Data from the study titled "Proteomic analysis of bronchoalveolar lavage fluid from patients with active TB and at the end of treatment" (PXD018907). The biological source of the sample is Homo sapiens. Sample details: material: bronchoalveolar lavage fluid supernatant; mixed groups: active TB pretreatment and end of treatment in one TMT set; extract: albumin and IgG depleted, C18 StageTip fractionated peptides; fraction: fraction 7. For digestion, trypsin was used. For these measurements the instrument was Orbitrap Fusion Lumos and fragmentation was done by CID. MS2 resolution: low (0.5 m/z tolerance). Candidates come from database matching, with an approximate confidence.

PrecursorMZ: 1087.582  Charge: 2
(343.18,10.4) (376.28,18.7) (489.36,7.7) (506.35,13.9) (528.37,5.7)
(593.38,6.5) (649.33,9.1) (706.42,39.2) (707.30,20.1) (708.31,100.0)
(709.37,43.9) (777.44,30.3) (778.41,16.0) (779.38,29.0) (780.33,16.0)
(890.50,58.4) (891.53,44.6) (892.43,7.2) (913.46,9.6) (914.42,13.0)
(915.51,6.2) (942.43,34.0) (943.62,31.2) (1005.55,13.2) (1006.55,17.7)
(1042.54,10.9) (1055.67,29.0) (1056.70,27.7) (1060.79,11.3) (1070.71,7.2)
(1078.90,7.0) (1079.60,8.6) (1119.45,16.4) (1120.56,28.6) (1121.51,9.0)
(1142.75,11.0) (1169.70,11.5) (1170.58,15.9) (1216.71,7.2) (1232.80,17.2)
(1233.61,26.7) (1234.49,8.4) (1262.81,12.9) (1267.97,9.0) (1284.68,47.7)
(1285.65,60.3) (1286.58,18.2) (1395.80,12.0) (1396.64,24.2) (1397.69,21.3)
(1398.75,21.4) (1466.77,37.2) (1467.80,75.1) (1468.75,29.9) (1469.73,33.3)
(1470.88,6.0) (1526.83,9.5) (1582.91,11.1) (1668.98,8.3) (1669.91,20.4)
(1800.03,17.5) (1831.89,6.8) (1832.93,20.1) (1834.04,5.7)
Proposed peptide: (tmt)-LYSN(deam)AYLNDLAGC(cam)IK(tmt)
Confidence in the match: confident
Measured neutral mass: 2173.149 Da
Order not fixed by the main ion series: none
Fragment assignments: 343.18 [b(1)], 376.28 [y(1)], 489.36 [y(2)], 506.35 [b(2)], 593.38 [b(3)], 649.33 [y(3)], 706.42 [y(4)], 707.30 [y(4)+i], 708.31 [b(4)], 709.37 [b(4)+i], 777.44 [y(5)], 778.41 [y(5)+i], 779.38 [b(5)], 780.33 [b(5)+i], 890.50 [y(6)], 914.42 [a(6)], 942.43 [b(6)], 1005.55 [y(7)], 1055.67 [b(7)], 1119.45 [y(8)], 1169.70 [b(8)], 1232.80 [y(9)], 1284.68 [b(9)], 1395.80 [y(10)], 1466.77 [y(11)], 1468.75 [b(11)], 1469.73 [b(11)+i], 1831.89 [y(14)]